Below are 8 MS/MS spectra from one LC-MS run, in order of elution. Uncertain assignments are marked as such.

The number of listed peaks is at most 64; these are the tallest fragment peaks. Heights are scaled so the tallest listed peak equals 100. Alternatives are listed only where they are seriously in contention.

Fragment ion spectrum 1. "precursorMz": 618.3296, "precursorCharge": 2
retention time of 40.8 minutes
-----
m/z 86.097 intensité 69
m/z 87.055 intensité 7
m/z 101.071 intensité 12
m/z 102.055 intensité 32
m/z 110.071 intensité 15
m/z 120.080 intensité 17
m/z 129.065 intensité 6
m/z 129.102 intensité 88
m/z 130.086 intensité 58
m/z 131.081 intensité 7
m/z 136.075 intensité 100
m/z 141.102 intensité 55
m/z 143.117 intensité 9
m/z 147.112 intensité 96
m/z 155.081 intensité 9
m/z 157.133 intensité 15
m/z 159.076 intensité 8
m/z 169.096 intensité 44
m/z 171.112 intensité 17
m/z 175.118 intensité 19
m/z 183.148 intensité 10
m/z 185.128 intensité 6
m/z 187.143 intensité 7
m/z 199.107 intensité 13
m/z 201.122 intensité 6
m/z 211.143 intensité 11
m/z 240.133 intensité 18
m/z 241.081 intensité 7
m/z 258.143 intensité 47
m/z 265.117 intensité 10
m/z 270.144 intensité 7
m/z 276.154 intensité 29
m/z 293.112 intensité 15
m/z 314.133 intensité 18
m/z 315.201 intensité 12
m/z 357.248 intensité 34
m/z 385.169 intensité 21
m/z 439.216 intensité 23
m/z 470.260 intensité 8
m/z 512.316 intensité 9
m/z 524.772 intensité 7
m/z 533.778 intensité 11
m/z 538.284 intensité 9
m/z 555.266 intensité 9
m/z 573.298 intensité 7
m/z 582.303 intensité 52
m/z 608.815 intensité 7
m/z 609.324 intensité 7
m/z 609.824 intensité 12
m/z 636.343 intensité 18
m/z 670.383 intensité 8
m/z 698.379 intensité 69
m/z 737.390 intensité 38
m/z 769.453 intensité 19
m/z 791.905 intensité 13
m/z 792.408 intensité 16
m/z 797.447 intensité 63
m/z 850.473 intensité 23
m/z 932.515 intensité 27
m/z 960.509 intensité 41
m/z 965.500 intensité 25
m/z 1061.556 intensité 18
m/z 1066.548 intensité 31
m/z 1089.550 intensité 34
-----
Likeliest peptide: APTDLTGRFEK via the M+1 peak, 99%
Theoretical neutral mass: 1233.6354 Da | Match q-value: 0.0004 | Measured neutral mass: 1234.645 Da (M+1 peak) | Residues whose order the peaks leave open: G7-F9
Fragment ions: L/I immonium 86.097; E immonium 102.055; F immonium 120.080; y1-H2O 129.102; y1-NH3 130.086; internal TG-CO 131.081; a2 141.102; y1 147.112; internal TG 159.076; b2 169.096; internal PT-CO 171.112; internal PT 199.107; y2-H2O 258.143; b3 270.144; y2 276.154; internal PTD 314.133; b4 385.169; y9-H2O++ 524.772; y9++ 533.778; y10-H2O++ 573.298; y10++ 582.303; parent-H2O++ 608.815; y5 636.343; y6 737.390; y7 850.473; y8 965.500; y9 1066.548

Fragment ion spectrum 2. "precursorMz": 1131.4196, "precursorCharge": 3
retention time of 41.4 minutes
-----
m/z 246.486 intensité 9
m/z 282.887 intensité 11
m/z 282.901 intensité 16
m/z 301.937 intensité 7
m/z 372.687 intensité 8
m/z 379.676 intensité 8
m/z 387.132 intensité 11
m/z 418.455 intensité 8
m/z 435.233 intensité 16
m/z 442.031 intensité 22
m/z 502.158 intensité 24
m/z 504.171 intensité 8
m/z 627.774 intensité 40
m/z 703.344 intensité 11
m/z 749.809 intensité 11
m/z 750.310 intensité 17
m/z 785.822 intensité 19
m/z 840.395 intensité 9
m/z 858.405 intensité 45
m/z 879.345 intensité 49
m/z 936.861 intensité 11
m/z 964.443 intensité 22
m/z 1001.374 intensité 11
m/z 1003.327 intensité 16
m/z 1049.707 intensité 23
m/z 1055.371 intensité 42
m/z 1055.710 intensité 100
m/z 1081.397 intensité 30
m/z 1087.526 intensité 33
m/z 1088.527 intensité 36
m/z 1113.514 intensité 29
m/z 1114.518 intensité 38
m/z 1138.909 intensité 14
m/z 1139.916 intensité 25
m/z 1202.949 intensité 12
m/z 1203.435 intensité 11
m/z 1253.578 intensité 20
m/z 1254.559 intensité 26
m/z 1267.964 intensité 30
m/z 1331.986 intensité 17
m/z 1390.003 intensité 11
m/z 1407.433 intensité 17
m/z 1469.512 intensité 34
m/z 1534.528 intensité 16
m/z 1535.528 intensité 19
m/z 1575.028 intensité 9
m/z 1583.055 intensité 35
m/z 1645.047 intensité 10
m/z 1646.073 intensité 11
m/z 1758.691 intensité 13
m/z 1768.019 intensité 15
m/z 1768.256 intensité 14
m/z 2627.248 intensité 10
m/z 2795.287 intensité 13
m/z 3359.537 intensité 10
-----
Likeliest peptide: LNPEC[Carbamidomethyl]DEEQ[Deamidated]DC[Carbamidomethyl]EDGSDEDGC[Carbamidomethyl]QC[Carbamidomethyl]GTRPYR, 45%; else LNPEC[Carbamidomethyl]DEEQDC[Carbamidomethyl]EDGSDEDGC[Carbamidomethyl]QC[Carbamidomethyl]GTRPYR via the M+1 peak, 25%; else LN[Deamidated]PEC[Carbamidomethyl]DEEQDC[Carbamidomethyl]EDGSDEDGC[Carbamidomethyl]QC[Carbamidomethyl]GTRPYR, 10%; else something unlisted, 20%
Measured neutral mass: 3391.237 Da
Fragment ions, taking the likeliest candidate: internal PEC[Carbamidomethyl] 387.132; y3 435.233; internal PEC[Carbamidomethyl]D 502.158; y10++ 627.774; y12++ 749.809; y12++ M+1 750.310; y15++ 879.345; y16++ 936.861; y17++ 1001.374; y18++ 1081.397; y19++ 1138.909; y20++ 1203.435; y10 1254.559; y21++ 1267.964; y23++ 1390.003; y25++ 1534.528; y26++ 1583.055

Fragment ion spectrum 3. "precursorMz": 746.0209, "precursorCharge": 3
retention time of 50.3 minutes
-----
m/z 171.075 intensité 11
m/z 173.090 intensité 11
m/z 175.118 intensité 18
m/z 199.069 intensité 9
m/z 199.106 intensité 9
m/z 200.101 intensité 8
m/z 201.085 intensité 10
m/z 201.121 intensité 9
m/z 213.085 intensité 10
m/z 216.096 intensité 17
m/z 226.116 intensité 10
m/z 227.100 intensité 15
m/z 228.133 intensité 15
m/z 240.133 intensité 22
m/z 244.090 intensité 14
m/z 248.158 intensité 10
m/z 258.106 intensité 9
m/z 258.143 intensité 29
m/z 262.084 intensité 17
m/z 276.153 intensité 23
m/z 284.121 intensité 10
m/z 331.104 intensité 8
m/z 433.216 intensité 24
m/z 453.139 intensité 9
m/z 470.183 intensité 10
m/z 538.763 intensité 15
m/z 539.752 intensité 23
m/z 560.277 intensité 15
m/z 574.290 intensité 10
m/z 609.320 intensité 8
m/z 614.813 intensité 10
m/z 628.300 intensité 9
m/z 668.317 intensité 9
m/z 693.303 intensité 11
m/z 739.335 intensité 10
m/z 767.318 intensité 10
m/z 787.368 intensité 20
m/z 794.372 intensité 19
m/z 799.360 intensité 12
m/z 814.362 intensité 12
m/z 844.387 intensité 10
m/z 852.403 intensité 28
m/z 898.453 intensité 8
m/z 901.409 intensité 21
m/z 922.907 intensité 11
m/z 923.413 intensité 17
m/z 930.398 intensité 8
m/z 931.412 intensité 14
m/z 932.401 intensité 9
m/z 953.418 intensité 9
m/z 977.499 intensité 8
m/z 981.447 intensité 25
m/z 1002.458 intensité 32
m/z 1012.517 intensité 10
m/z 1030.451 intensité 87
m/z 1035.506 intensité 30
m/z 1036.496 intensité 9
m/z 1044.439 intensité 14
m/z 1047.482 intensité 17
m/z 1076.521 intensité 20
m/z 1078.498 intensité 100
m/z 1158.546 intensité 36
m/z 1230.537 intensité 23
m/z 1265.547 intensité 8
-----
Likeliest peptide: FERPAGEGGEKPEGGEFSVEK, 99%
Theoretical neutral mass: 2235.0444 Da | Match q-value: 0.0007 | Measured neutral mass: 2235.041 Da | Residues whose order the peaks leave open: F1-R3, P4-E7, G14-E16, F17-S18, E20-K21
Fragment ions: internal PE-CO 199.106; internal PAG 226.116; internal PE 227.100; internal GEG 244.090; internal AGE 258.106; y2-H2O 258.143; y2 276.153; internal PEG 284.121; b3 433.216; internal PEGGE 470.183; y10++ 539.752; y5 609.320; b12++ 628.300; y12++ 668.317; b7 787.368; b16++ 814.362; b8 844.387; y8 852.403; b9 901.409; b18-NH3++ 922.907; b18-NH3++ M+1 923.413; b18++ 931.412; y9 981.447; a10 1002.458; b10 1030.451; y10 1078.498; b11 1158.546

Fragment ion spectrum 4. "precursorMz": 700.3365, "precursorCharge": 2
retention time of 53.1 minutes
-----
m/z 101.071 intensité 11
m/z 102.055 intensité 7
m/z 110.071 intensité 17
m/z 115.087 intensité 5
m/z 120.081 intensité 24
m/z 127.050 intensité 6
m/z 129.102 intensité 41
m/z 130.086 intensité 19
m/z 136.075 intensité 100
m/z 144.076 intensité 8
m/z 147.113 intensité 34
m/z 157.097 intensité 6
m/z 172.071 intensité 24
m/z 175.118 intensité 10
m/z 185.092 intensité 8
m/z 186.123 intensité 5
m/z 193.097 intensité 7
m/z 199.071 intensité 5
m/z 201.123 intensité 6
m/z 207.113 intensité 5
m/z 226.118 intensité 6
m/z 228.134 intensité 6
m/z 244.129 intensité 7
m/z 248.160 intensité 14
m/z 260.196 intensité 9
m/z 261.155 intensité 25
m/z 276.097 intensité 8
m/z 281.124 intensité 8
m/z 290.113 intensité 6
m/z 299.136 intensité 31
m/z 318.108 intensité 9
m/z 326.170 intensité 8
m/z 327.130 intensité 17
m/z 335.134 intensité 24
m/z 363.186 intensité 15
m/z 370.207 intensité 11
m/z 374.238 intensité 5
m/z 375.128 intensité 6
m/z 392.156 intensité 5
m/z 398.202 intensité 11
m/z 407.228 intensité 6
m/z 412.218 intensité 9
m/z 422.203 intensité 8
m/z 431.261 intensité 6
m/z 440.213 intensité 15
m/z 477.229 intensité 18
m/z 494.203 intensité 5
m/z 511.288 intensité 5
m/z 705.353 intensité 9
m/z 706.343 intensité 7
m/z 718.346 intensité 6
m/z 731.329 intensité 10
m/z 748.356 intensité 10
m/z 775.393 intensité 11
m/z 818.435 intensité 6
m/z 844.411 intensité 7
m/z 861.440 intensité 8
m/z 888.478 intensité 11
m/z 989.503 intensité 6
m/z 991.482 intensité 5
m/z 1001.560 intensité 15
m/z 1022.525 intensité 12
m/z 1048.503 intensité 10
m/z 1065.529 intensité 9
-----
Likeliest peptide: NGYGFINR[Deamidated]NDTK, 85%; else NGYGFINRN[Deamidated]DTK, 5%
Positional isomers that this scan does not fully resolve.
Theoretical neutral mass: 1398.6528 Da | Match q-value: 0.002 | Measured neutral mass: 1398.658 Da | Residues whose order the peaks leave open: N1-G2, N7-R8
Fragment ions, taking the likeliest candidate: F immonium 120.081; y1-H2O 129.102; y1-NH3 130.086; Y immonium 136.075; a2 144.076; y1 147.113; b2 172.071; internal IN 228.134; y2 248.160; b3-NH3 318.108; b3 335.134; y3 363.186; b4-NH3 375.128; b4 392.156; y4 477.229; y6-NH3 731.329; y6 748.356; y7-NH3 844.411; y7 861.440; y8-NH3 991.482; y9-NH3 1048.503; y9 1065.529

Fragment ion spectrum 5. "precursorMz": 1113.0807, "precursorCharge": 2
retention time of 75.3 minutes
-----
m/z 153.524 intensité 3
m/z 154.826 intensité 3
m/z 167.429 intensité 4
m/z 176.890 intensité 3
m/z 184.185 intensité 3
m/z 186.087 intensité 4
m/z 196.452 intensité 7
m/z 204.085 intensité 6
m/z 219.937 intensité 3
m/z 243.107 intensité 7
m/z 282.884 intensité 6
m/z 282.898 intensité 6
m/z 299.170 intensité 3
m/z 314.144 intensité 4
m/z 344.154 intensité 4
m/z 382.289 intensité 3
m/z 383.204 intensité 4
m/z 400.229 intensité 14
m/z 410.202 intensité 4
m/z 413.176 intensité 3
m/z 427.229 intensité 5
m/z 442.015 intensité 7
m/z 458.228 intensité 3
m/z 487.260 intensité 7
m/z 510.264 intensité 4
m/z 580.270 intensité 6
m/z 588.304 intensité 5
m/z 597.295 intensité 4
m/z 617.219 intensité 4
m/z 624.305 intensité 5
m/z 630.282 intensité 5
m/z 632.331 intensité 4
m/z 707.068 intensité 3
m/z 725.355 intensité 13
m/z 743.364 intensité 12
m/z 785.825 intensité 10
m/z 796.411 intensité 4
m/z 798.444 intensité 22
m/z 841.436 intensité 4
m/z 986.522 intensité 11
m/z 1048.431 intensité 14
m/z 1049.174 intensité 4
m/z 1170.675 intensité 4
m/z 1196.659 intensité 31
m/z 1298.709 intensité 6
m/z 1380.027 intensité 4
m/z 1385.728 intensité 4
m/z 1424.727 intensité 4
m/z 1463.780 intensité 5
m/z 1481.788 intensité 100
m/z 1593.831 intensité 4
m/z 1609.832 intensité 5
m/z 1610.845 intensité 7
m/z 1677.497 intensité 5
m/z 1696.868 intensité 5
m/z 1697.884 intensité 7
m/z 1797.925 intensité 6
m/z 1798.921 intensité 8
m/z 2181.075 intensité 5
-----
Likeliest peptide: LAGGQTSQPSTPLSTPLTSPQR via the M+1 peak, 99%
Theoretical neutral mass: 2223.1495 Da | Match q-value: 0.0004 | Measured neutral mass: 2224.147 Da (M+1 peak) | Residues whose order the peaks leave open: L1-G4, S7-Q8, P9-T11, P12-L13, S14-T15, P16-L17, P20-R22
Fragment ions: internal GQ 186.087; internal GGQ 243.107; b4 299.170; internal AGGQ 314.144; internal GGQT 344.154; y3-NH3 383.204; y3 400.229; b5-NH3 410.202; b5 427.229; y4 487.260; b6-H2O 510.264; y5 588.304; b7-H2O 597.295; b8-H2O 725.355; b8 743.364; y7 798.444; y9 986.522; y11 1196.659; y14-H2O 1463.780; y14 1481.788; y16 1696.868; y16 M+1 1697.884; y17 1797.925; y17 M+1 1798.921

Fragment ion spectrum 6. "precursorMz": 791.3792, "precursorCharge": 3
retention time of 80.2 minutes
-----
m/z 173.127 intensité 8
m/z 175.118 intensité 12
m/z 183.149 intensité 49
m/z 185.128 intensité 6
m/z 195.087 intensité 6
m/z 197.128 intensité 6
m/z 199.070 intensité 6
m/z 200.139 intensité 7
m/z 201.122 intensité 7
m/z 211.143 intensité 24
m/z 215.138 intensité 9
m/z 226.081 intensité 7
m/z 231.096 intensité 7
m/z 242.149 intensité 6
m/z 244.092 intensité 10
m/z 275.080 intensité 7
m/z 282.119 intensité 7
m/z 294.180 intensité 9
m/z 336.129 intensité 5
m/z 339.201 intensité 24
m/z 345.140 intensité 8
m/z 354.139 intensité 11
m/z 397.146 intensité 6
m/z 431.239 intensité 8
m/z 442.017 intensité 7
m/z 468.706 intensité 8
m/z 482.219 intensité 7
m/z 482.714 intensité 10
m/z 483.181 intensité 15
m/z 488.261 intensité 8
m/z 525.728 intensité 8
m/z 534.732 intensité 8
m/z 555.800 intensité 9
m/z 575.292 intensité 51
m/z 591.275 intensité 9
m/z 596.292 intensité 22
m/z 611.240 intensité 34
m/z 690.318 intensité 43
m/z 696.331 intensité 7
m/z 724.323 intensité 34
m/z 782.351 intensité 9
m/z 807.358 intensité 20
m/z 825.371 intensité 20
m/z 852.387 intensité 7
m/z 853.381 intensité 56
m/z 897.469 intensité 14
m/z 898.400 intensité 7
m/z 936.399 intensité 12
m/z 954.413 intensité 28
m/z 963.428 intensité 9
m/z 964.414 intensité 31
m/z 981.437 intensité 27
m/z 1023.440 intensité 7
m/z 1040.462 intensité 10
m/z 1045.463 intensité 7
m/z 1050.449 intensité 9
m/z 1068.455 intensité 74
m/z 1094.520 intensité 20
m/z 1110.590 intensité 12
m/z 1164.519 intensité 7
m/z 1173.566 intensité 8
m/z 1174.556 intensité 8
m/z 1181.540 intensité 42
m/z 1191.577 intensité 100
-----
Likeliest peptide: SEHEQLTENIPIQYN[Deamidated]SGHFK, 99%
Theoretical neutral mass: 2371.1081 Da | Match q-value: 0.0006 | Measured neutral mass: 2371.116 Da | Residues whose order the peaks leave open: S1-H3, F19-K20
Fragment ions: internal IP-CO 183.149; internal GH 195.087; internal LT-H2O 197.128; b2-H2O 199.070; internal IP 211.143; internal LT 215.138; internal EN-H2O 226.081; internal TE 231.096; internal QL 242.149; internal EN 244.092; internal SGH 282.119; y2 294.180; b3-H2O 336.129; internal PIQ 339.201; internal TEN 345.140; b3 354.139; internal N[Deamidated]SGH 397.146; y3 431.239; b8-H2O++ 468.706; y8-H2O++ 482.219; y8-NH3++ 482.714; b4 483.181; y4 488.261; b9-H2O++ 525.728; b9++ 534.732; y5 575.292; b10++ 591.275; y10++ 596.292; b5 611.240; y6 690.318; a6 696.331; b6 724.323; b7-H2O 807.358; b7 825.371; y7 853.381; b8-H2O 936.399; b8 954.413; y8-H2O 963.428; y8-NH3 964.414; y8 981.437; a9 1040.462; b9-H2O 1050.449; b9 1068.455; y9 1094.520; b10-NH3 1164.519; y10-H2O 1173.566; y10-NH3 1174.556; b10 1181.540; y10 1191.577

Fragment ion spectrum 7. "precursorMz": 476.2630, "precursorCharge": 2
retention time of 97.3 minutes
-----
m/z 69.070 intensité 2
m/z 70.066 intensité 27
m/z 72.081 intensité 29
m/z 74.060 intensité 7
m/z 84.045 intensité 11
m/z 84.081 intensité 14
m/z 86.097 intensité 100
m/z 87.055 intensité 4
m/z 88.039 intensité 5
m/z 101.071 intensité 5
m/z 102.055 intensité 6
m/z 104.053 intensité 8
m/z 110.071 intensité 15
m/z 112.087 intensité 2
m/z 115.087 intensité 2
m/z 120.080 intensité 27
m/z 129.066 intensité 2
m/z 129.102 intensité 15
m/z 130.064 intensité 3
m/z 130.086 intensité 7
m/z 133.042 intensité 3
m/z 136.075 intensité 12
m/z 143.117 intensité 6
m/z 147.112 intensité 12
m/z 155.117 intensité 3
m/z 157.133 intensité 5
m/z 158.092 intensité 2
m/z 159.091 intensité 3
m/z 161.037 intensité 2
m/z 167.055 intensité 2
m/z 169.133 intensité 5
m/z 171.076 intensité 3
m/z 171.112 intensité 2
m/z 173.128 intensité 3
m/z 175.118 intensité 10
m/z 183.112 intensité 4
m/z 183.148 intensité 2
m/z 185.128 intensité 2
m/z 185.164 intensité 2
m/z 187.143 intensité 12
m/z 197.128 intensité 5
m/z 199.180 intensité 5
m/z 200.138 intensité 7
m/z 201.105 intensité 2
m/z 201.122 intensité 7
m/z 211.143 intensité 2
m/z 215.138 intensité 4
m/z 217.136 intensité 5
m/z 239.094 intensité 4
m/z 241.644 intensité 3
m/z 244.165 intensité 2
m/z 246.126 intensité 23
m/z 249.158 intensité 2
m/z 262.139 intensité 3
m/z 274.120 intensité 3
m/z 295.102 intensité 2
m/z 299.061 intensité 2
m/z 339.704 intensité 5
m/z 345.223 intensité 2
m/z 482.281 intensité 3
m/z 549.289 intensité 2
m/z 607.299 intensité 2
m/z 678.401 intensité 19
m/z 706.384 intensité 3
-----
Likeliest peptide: not identified
Measured neutral mass: 950.511 Da

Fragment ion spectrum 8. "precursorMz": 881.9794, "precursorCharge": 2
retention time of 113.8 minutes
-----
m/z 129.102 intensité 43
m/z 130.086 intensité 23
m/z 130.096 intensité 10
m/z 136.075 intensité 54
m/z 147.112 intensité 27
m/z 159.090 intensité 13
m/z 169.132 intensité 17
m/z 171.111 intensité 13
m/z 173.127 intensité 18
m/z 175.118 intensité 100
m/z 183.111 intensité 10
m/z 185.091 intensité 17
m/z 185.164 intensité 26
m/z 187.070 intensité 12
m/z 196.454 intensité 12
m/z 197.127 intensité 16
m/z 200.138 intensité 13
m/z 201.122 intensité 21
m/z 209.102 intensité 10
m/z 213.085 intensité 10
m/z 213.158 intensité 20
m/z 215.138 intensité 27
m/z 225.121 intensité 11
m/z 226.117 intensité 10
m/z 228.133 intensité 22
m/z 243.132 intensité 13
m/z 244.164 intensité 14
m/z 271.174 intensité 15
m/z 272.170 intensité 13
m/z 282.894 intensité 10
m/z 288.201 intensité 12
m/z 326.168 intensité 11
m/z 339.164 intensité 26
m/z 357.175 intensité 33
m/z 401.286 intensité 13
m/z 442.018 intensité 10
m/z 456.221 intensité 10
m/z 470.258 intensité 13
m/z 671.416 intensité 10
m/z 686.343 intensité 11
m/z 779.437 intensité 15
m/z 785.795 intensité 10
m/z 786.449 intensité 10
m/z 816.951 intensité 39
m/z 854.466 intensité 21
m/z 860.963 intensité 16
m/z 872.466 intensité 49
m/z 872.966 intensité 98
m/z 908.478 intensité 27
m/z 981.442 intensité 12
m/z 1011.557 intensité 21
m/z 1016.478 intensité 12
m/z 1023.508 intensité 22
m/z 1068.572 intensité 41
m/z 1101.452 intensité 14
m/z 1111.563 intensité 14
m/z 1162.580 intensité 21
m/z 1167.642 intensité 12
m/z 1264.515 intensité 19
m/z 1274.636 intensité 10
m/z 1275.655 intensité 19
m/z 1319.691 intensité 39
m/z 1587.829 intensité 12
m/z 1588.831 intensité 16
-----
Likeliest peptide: ELNLIRDEQYSLLR via the M+1 peak, 99%
Theoretical neutral mass: 1760.9421 Da | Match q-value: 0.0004 | Measured neutral mass: 1761.944 Da (M+1 peak) | Residues whose order the peaks leave open: I5-R6
Fragment ions: Y immonium 136.075; internal SL-CO 173.127; y1 175.118; internal SL-H2O 183.111; internal LN-CO 200.138; internal SL 201.122; a2 215.138; b2-H2O 225.121; internal LN 228.133; b2 243.132; y2-NH3 271.174; y2 288.201; b3-H2O 339.164; b3 357.175; y3 401.286; b4 470.258; y6 779.437; y13++ 816.951; b7 854.466; parent-H2O++ 872.466; parent-NH3++ 872.966; y7 908.478; y8 1023.508; b9 1111.563; y9-NH3 1162.580; b10 1274.636; y10-NH3 1275.655; b13 1587.829; b13 M+1 1588.831

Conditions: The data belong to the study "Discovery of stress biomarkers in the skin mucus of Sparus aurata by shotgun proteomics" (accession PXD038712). Sample: Sparus aurata. The sample: material: skin mucus; treatment: hypoxia. Peptides were generated by digestion with trypsin. Analysis was carried out on Q Exactive.